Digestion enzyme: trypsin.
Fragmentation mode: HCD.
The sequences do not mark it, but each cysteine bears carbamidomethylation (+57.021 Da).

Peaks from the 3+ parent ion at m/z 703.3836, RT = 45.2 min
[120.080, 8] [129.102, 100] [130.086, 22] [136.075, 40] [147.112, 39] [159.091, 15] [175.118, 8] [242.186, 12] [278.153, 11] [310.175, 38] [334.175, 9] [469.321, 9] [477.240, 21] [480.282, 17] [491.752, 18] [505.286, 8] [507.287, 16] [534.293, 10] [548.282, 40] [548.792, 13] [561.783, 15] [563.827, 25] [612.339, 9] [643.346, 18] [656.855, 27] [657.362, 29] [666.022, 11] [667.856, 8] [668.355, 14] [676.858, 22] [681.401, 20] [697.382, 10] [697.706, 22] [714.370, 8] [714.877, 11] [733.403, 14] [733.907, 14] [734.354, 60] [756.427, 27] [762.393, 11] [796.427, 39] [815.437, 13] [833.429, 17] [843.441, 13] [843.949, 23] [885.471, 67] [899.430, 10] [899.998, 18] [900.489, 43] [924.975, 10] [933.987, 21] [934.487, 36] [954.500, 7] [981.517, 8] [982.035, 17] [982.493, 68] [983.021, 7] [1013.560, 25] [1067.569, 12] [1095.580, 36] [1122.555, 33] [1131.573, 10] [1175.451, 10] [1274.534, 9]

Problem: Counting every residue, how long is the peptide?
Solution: 18 amino acid residues.

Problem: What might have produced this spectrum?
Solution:
1) LKARPDDGELKELYGLYK (prob. 99%)

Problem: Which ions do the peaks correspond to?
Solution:
y1-H2O	129.10
y1-NH3	130.09
immonium Y	136.08
y1	147.11
b2	242.19
y2	310.18
int(LYG)	334.18
b4	469.32
y4	480.28
b9²⁺	491.75
y8²⁺	507.29
int(KELY)	534.29
b10²⁺	548.28
y9²⁺	563.83
b11²⁺	612.34
y5	643.35
y11²⁺	656.86
y11²⁺ 13C	657.36
b12-H2O²⁺	667.86
b12-NH3²⁺	668.36
b12²⁺	676.86
b6	681.40
precursor-H2O³⁺	697.38
precursor-NH3³⁺	697.71
y12²⁺	714.37
y12²⁺ 13C	714.88
b13²⁺	733.40
b13²⁺ 13C	733.91
y6	756.43
b7	796.43
b15²⁺	843.44
b15²⁺ 13C	843.95
y7	885.47
b16²⁺	900.00
y16-H2O²⁺	924.98
y16²⁺	933.99
y16²⁺ 13C	934.49
a9	954.50
b17²⁺	981.52
b9	982.49
y8	1013.56
b10	1095.58

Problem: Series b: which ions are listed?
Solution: b2, b4, b6, b7, b9, b10, b11, b12, b13, b15, b16 and b17.